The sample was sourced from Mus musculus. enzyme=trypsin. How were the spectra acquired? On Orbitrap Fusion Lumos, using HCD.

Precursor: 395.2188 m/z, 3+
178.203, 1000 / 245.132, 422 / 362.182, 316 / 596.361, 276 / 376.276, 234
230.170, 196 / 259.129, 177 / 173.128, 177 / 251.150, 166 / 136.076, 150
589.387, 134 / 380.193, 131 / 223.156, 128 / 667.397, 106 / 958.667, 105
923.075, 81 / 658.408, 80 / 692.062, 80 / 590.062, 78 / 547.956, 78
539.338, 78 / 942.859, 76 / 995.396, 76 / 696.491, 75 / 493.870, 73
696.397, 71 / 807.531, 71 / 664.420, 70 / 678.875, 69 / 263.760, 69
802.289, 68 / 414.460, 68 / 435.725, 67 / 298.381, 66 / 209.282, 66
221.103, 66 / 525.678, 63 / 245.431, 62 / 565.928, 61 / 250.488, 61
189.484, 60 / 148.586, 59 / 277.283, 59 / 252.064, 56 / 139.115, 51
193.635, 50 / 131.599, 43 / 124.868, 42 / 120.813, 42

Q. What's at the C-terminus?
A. K, lysine.

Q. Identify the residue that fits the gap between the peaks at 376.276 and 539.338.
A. Observed 163.062, residue mass 163.063, matched to tyrosine (Y).

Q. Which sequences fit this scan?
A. HLEHAGYK(+229.16)
Chance of being right: 99%
Not ruled out: none

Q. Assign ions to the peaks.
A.
immonium Y 136.076
a2 223.156
intact tag 230.170
b2 251.150
b4 2+ 259.129
b3-H2O 362.182
y1 376.276
b3 380.193
y2 539.338
y3 596.361
y4 667.397

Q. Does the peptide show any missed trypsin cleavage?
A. None were missed.

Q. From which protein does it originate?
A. Phosphomannomutase 2 (Pmm2, Q9Z2M7), residues 191 to 198.